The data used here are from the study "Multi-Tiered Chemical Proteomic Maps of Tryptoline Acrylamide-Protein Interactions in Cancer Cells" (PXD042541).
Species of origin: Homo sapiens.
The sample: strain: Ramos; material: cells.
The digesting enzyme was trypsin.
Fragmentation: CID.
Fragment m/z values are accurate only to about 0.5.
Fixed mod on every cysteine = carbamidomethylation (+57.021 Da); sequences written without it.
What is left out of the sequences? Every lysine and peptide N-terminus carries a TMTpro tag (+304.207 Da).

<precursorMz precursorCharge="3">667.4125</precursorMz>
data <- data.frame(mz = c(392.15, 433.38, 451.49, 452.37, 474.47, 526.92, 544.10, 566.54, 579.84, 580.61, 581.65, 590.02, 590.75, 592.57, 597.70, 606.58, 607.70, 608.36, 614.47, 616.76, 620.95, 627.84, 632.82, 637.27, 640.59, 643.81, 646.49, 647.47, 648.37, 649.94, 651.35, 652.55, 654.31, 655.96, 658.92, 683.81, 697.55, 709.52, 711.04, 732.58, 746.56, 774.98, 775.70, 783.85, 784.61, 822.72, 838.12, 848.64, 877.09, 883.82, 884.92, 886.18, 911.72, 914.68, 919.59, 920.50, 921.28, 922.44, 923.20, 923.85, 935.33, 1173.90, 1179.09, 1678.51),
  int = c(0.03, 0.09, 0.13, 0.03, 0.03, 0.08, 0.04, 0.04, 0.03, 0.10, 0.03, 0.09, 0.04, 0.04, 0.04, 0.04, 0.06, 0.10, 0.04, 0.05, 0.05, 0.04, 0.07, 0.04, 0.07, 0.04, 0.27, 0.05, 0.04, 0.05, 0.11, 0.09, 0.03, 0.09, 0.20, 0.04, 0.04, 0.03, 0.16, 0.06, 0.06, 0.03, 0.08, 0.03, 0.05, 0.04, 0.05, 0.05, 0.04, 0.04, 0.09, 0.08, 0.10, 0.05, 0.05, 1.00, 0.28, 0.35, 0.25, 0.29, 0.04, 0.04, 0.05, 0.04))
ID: QALEKLEEK
ID confidence: 0.98
Alternative assignments: n/a
PTMs: only the fixed ones
Chemical formula: C71[13C]21H157N15[15N]6O26
Backbone bonds with an ion: 6 of 8
Measured neutral mass: 1999.216 Da
Fragment annotation: 433.38: b1 | 451.49: y1 | 452.37: y1 13C | 580.61: y2 | 581.65: y2 13C | 590.02: b5(2+) | 646.49: b6(2+) | 709.52: y3 | 711.04: b7(2+) | 746.56: b4 | 784.61: y8(2+) | 822.72: y4